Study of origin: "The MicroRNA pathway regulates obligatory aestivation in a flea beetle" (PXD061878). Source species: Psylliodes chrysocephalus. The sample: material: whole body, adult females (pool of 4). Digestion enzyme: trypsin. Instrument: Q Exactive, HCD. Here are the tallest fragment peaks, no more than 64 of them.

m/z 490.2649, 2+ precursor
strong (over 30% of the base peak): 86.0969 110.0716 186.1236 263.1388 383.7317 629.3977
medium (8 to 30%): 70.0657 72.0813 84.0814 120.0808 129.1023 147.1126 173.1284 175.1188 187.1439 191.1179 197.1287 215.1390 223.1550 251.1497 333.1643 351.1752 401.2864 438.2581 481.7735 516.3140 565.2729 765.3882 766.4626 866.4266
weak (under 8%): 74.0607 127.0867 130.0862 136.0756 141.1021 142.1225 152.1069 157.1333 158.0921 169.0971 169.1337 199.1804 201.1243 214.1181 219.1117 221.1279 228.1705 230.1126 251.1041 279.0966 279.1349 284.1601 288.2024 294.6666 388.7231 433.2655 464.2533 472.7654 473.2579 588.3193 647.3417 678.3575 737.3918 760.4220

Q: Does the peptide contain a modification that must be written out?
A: Modifications to report: none.

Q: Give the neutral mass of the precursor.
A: Applying (m/z − 1.00728) × 2 yields 978.515 Da.

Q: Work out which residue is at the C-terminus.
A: Arginine [R].

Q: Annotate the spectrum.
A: 74.0607 [immonium T]; 86.0969 [immonium L/I]; 120.0808 [immonium F]; 158.0921 [y1-NH3]; 175.1188 [y1]; 187.1439 [a2]; 197.1287 [b2-H2O]; 215.1390 [b2]; 284.1601 [b3-H2O]; 565.2729 [y4]; 678.3575 [y5]; 765.3882 [y6]

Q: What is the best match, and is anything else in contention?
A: LTSLNFER
Posterior probability: 0.99

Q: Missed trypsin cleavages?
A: No site was missed.

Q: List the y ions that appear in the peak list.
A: y1, y4, y5 and y6.

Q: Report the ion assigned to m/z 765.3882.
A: m/z 765.3882 is labelled y6, which refers to the last 6 residues (SLNFER), charge 1+.